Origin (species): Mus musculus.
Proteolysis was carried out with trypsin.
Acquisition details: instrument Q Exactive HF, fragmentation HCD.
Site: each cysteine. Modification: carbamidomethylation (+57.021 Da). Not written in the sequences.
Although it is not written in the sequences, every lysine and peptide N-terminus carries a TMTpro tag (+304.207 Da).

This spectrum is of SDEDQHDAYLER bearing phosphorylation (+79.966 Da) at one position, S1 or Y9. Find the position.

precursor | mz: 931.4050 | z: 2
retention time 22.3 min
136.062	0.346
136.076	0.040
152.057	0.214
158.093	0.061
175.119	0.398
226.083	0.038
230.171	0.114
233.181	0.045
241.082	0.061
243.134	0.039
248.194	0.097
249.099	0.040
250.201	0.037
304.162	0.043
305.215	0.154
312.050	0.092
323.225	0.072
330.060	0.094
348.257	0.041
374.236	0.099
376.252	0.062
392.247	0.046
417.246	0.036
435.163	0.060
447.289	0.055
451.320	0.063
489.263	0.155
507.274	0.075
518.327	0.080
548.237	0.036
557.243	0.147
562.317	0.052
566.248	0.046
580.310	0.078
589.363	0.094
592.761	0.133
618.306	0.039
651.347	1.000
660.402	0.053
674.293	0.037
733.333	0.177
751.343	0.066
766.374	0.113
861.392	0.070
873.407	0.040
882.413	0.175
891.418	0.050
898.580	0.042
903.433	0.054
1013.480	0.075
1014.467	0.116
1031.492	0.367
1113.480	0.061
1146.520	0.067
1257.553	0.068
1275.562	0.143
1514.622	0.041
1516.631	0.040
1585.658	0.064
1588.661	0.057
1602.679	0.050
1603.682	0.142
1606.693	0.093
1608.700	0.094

The site is S1, that is, S[Phospho]DEDQHDAYLER. The assignment to S1 agrees with y5 at 651.347, y8 at 1031.492 and y10 at 1275.562, while the assignment to Y9 does not.

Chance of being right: 99%
Fragment assignments: 136.076 (imm(Y)), 158.093 (y1-NH3), 175.119 (y1), 243.134 (internal-LE), 304.162 (y2), 305.215 (intact tag), 417.246 (y3), 489.263 (b2-H3PO4), 557.243 (b7-H3PO4 2+), 580.310 (y4), 592.761 (b8-H3PO4 2+), 618.306 (b3-H3PO4), 651.347 (y5), 674.293 (b9-H3PO4 2+), 733.333 (b4-H3PO4), 766.374 (y6), 861.392 (b5-H3PO4), 882.413 (prec-H3PO4 2+), 903.433 (y7), 1013.480 (y8-H2O), 1014.467 (y8-NH3), 1031.492 (y8), 1113.480 (b7-H3PO4), 1146.520 (y9), 1257.553 (y10-H2O), 1275.562 (y10)